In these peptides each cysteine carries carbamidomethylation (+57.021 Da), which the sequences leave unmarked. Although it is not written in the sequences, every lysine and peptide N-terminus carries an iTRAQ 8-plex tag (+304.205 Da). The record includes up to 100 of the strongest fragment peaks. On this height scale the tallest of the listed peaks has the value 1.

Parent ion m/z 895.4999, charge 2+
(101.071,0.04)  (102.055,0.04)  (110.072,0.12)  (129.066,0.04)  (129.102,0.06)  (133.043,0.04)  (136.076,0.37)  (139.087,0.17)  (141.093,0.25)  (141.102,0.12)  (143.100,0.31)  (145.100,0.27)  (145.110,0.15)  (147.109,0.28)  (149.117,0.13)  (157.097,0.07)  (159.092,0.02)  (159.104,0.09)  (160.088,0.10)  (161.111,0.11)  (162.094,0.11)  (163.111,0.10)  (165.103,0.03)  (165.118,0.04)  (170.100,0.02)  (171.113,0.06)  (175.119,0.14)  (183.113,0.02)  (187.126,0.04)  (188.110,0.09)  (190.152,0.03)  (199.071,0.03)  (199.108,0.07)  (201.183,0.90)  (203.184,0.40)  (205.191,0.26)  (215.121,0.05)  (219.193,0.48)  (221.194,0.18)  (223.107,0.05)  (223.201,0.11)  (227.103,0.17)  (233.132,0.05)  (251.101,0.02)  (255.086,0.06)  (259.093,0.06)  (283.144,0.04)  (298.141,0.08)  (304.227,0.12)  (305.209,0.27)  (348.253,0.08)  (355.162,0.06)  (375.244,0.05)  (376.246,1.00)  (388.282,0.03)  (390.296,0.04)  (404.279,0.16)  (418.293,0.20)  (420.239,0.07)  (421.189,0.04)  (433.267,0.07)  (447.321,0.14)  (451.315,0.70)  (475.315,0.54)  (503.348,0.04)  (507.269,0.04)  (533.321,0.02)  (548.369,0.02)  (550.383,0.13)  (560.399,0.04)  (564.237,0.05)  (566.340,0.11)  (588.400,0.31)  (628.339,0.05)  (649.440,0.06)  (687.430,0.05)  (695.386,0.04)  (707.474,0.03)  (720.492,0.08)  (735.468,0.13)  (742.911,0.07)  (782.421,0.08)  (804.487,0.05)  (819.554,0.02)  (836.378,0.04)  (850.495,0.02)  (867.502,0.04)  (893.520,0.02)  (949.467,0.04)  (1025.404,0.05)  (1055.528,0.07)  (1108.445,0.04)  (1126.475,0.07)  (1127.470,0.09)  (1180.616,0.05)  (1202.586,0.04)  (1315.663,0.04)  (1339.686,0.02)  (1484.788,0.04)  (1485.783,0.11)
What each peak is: immonium E = 102.055 | immonium C(cam) = 133.043 | cleaved tag = 305.209 | a1 = 348.253 | b1 = 376.246 | internal-LFC = 421.189 | a2 = 447.321 | y1 = 451.315 | b2 = 475.315 | a3 = 560.399 | y2 = 566.340 | b3 = 588.400 | y3 = 695.386 | a4 = 707.474 | b4 = 735.468 | y4 = 782.421 | y6 = 1055.528 | y7 = 1202.586 | y8 = 1315.663 | b9 = 1339.686
Proposed peptides: {"AVLFCLSEDK": 0.99}
Modified residues: only the fixed ones; Chemical formula: C66[13C]14H132N18[15N]2O23S; Mass error: -3.0 ppm; Share of listed intensity explained: 31%; Backbone bonds with an ion: 8 of 9; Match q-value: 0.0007; From protein: Cofilin-1 (CFL1, P23528); Stretches of unproven order: C5-L6

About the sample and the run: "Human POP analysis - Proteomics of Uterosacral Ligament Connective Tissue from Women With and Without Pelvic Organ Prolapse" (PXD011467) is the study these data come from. Species of origin: Homo sapiens. The sample was digested using trypsin. Acquisition instrument: Q Exactive.